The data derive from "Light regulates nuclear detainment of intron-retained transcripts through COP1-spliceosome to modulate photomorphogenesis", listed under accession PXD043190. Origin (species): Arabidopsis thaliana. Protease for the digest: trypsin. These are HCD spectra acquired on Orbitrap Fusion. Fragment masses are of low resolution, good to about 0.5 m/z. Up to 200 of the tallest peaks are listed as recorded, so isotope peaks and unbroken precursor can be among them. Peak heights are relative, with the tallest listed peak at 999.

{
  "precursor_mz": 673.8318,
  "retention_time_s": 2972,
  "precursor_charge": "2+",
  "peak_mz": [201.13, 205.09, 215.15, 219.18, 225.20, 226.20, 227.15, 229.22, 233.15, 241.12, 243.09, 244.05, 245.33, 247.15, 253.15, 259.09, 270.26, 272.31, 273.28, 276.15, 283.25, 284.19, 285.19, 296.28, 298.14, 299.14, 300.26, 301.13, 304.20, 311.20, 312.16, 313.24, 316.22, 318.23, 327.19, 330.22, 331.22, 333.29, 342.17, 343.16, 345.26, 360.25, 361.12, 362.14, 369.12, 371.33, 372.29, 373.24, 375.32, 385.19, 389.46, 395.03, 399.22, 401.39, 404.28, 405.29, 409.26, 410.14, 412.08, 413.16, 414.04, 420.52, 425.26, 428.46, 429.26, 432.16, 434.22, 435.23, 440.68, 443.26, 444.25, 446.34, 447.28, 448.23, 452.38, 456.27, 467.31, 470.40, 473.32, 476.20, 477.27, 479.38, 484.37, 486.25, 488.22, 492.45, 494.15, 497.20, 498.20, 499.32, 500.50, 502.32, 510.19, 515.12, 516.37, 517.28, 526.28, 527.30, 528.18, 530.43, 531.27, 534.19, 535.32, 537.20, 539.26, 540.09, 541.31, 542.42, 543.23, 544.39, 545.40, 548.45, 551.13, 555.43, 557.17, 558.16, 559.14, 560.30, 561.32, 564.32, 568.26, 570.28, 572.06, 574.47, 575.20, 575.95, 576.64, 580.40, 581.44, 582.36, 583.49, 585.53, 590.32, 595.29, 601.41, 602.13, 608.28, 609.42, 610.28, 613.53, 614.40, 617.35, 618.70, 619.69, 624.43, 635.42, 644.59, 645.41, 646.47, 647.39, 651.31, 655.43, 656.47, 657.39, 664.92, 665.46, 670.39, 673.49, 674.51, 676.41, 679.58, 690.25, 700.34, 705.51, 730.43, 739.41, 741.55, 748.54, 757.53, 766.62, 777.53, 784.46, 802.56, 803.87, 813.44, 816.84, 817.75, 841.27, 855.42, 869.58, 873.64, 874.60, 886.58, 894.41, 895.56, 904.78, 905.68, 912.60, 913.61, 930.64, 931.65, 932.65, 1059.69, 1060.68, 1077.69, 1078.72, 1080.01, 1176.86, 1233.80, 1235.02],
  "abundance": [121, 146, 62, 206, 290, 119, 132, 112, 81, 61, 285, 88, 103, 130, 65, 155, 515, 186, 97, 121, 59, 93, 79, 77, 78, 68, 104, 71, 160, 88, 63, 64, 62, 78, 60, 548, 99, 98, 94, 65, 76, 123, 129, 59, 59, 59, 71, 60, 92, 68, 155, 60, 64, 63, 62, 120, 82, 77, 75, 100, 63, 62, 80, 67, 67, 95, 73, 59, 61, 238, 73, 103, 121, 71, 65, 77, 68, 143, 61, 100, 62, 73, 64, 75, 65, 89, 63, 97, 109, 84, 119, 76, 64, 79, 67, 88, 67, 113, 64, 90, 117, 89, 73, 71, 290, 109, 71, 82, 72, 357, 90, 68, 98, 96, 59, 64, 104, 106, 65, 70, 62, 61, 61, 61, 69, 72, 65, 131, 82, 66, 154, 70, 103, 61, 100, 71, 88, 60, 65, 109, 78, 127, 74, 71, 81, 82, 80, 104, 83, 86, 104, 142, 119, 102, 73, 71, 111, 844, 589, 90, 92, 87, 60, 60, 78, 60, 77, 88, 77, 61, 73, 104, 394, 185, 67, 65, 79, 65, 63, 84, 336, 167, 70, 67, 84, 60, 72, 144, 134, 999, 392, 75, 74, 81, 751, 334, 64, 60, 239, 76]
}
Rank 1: IGVFGAEETISSH (firm)
Chemical formula: C59H91N15O21 | Theoretical neutral mass: 1345.6514 Da | Precursor mass error: -1.7 ppm | Measured neutral mass: 1345.649 Da | Specificity: one end was not made by the enzyme | Order not shown by the fragments: G2-V3, S12-H13
Fragment ions: 243.09 [y(2)+], 330.22 [y(3)+], 443.26 [y(4)+], 544.39 [y(5)+], 802.56 [y(7)+], 873.64 [y(8)+], 930.64 [y(9)+], 1077.69 [y(10)+], 1233.80 [y(12)+], 270.26 [b(3)+], 886.58 [b(9)-H2O+], 389.46 [a(4)+], 446.34 [a(5)+], 444.25 [y(4)+ isotope], 874.60 [y(8)+ isotope], 931.65 [y(9)+ isotope], 1078.72 [y(10)+ isotope]